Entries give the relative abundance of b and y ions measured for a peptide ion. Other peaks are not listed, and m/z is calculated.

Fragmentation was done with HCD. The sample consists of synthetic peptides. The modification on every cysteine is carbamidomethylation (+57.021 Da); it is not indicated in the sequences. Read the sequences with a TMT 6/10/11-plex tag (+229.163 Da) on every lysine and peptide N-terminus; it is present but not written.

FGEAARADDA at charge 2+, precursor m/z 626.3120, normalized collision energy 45
205.082	170	y2
320.109	30	y3
377.239	220	b1
431.243	140	b6²⁺
434.260	250	b2
524.275	240	b8²⁺
547.247	100	y5
563.303	999	b3
581.788	100	b9²⁺
618.284	130	y6
634.340	829	b4
689.321	260	y7
705.377	360	b5
875.385	150	y9

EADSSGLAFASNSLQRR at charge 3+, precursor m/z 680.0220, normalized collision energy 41
175.119	619	y1
286.685	30	y4²⁺
330.201	40	y5²⁺
331.220	190	y2
359.213	240	b1
387.222	20	y6²⁺
430.250	150	b2
430.738	50	y7²⁺
459.279	20	y3
466.257	40	y8²⁺
539.791	50	y9²⁺
545.277	430	b3
572.363	20	y4
575.310	50	y10²⁺
631.852	20	y11²⁺
632.309	130	b4
659.395	20	y5
703.879	10	y13²⁺
719.341	150	b5
747.395	160	y14²⁺
773.438	20	y6
776.362	999	b6
840.427	30	y16²⁺
860.470	30	y7
889.446	300	b7
931.507	40	y8
932.474	70	b16²⁺
960.484	230	b8
1078.575	20	y9
1107.552	30	b9
1149.612	10	y10

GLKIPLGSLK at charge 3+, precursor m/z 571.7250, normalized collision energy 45
287.192	310	b1
376.276	609	y1
379.270	939	b3²⁺
400.276	380	b2
435.812	480	b4²⁺
484.339	40	b5²⁺
489.360	240	y2
540.881	90	b6²⁺
569.392	90	b7²⁺
576.392	190	y3
612.908	90	b8²⁺
633.413	629	y4
657.450	30	y8²⁺
713.992	10	y9²⁺
746.497	210	y5
757.534	360	b3
843.550	999	y6
870.618	140	b4
956.634	90	y7
1080.755	20	b6
1137.776	20	b7

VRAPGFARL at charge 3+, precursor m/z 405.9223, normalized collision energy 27
132.102	141	y1
243.174	909	b2²⁺
253.658	77	y4²⁺
278.692	435	b3²⁺
288.203	38	y2
329.239	192	b1
330.695	833	y6²⁺
355.729	128	b5²⁺
359.240	230	y3
366.214	90	y7²⁺
429.263	410	b6²⁺
444.264	64	y8²⁺
464.782	448	b7²⁺
506.309	346	y4
563.330	999	y5
660.383	935	y6
731.420	218	y7

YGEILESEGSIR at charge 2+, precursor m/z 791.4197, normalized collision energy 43
175.119	849	y1
288.203	120	y2
375.235	70	y3
393.234	310	b1
432.257	679	y4
450.255	210	b2
502.275	10	y9²⁺
561.299	80	y5
579.298	999	b3
648.331	400	y6
692.382	629	b4
805.466	330	b5
890.458	100	y8
934.508	240	b6
1003.542	190	y9
1021.540	80	b7
1132.584	40	y10
1150.583	40	b8
1189.606	180	y11
1207.604	40	b9
1294.636	30	b10
1407.720	60	b11

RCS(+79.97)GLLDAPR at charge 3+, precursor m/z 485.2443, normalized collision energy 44
175.119	549	y1
193.639	220	b1²⁺
272.172	210	y2
273.655	110	b2²⁺
343.209	999	y3
357.154	10	b3²⁺
386.271	60	b1
442.207	40	b5²⁺
458.236	310	y4
556.262	30	b7²⁺
571.320	230	y5
684.404	40	y6
741.425	110	y7

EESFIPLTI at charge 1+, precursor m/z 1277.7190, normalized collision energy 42
233.150	40	y2
359.213	360	b1
488.255	689	b2
575.287	999	b3
722.356	300	b4
835.440	30	b5